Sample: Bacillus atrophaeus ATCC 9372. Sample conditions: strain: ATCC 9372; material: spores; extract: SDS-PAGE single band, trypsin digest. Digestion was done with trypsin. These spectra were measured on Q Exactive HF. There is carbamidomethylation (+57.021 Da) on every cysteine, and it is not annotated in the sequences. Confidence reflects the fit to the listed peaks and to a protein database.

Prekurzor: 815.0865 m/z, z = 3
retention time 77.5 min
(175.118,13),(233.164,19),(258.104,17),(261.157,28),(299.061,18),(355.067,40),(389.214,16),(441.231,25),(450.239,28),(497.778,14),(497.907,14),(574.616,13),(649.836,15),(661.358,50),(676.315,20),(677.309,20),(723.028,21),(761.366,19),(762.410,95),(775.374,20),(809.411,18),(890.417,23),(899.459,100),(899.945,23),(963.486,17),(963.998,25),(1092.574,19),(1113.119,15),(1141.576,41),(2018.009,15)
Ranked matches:
- LFQEKLEEEGVEIHTSASLQR (fairly high)
Modifications: none
Elemental formula: C106H171N29O37
Theoretical neutral mass: 2442.2391 Da
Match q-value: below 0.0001
Protein: Dihydrolipoyl dehydrogenase (acoL, A0ABN3Z835)
Order not shown by the fragments: L1-F2, K5-V11, E12-I13, S16-Q20
Ions assigned: y(1) at 175.118, a(2) at 233.164, int. QE at 258.104, b(2) at 261.157, b(3) at 389.214, y(8)-H2O(2+) at 441.231, y(8)(2+) at 450.239, y(9)-H2O(2+) at 497.778, y(6) at 661.358, y(7) at 762.410, parent-NH3(3+) at 809.411, y(8) at 899.459, y(17)(2+) at 963.486, y(10) at 1141.576